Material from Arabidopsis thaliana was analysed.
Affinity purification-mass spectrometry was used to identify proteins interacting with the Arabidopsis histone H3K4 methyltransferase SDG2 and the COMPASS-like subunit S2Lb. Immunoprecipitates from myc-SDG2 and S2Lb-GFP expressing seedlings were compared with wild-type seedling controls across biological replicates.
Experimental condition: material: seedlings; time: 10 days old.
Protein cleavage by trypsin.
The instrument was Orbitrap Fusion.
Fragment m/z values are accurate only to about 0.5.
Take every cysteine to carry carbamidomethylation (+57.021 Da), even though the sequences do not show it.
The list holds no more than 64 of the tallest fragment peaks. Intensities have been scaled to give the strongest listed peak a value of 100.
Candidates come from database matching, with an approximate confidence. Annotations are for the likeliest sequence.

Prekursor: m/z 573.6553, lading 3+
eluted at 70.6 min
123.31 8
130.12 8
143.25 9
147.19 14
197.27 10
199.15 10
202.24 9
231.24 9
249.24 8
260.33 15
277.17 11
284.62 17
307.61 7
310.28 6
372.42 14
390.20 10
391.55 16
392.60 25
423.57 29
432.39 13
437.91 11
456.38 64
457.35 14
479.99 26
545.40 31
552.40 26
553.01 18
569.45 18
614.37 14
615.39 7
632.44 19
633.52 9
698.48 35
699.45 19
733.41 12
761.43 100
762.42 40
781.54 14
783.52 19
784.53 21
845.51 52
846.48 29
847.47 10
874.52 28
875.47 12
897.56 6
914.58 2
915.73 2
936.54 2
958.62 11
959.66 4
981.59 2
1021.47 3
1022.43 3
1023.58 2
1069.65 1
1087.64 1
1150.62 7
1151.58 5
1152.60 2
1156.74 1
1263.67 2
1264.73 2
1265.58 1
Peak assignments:
y1-NH3: 130.12
y1: 147.19
y2: 260.33
b7-H2O²⁺: 372.42
y7²⁺: 423.57
b4: 432.39
b8²⁺: 437.91
y4: 456.38
y4 iso1: 457.35
y8²⁺: 479.99
b5: 545.40
y5-NH3: 552.40
y5: 569.45
b6-H2O: 614.37
b6: 632.44
b6 iso1: 633.52
y6: 698.48
y6 iso1: 699.45
b7: 761.43
b7 iso1: 762.42
y7: 845.51
y7 iso1: 846.48
b8: 874.52
b8 iso1: 875.47
y8: 958.62
y8 iso1: 959.66
b9: 1021.47
y9: 1087.64
b10: 1150.62
b10 iso1: 1151.58
b11: 1263.67
b11 iso1: 1264.73
Assignment: RFAGLSEIM[+15.9949]EIPVLK
ID confidence: 99%
Lower-ranked matches: n/a
Modified residues: oxidation on M9 | Formula: C78H131N19O22S | Error: +0.2 ppm | Backbone bonds with an ion: 10 of 14 | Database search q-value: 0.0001 | From protein: Large ribosomal subunit protein bL31c (RPL31, Q9FWS4) | Location: 112-126 | Protein's organism: Arabidopsis thaliana | Neutral mass: 1717.944 Da | Order not fixed by the main ion series: R1-G4, P12-V13